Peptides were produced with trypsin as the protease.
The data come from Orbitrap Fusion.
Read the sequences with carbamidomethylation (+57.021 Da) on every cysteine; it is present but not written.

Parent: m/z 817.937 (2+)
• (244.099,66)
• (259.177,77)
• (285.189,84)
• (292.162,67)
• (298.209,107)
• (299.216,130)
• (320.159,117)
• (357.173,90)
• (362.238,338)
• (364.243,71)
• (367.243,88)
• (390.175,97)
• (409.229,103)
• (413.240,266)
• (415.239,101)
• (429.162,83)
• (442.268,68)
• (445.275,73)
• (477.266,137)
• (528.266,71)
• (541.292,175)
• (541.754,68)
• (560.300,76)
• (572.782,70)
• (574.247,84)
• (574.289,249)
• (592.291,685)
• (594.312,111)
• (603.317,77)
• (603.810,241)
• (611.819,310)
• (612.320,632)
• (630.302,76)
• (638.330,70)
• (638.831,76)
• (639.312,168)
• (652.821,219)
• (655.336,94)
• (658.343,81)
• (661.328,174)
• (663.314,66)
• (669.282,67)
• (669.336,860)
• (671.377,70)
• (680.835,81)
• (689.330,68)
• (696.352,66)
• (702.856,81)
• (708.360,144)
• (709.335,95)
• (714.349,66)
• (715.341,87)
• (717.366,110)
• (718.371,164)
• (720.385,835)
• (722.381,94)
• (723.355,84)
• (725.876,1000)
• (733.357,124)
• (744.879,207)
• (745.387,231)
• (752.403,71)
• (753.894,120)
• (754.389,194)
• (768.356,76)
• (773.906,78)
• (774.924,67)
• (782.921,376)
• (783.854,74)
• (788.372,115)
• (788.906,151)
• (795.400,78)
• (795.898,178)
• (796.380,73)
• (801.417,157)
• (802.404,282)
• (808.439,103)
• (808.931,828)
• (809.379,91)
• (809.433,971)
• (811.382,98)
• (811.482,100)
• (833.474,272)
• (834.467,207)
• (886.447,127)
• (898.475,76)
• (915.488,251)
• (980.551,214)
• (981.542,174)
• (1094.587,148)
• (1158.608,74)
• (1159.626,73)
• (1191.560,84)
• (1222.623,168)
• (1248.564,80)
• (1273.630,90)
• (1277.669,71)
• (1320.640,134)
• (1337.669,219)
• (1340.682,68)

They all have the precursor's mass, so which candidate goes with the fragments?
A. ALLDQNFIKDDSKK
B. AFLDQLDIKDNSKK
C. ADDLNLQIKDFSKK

Answer: A

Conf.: 0.99
Matched peaks: 725.876 -> y12++ | 809.433 -> precursor-NH3++ | 669.336 -> y11++ | 720.385 -> y6 | 808.931 -> precursor-H2O++ | 592.291 -> y5 | 362.238 -> y3 | 611.819 -> y10++ | 802.404 -> b7 | 833.474 -> y7 | 413.240 -> b4 | 915.488 -> b8 | 574.289 -> y5-H2O | 745.387 -> b13++ isotope | 1337.669 -> y11 | 980.551 -> y8 | 744.879 -> b13++ | 541.292 -> b5 | 1222.623 -> y10 | 1094.587 -> y9 | 477.266 -> y4 | 1320.640 -> y11-NH3 | 717.366 -> y12-NH3++ | 298.209 -> b3 | 390.175 -> QNF internal | 655.336 -> b6 | 357.173 -> LDQ internal | 1273.630 -> b11 | 680.835 -> b12++ | 773.906 -> y13-NH3++ | 603.317 -> y10-NH3++ | 898.475 -> b8-NH3 | 1158.608 -> b10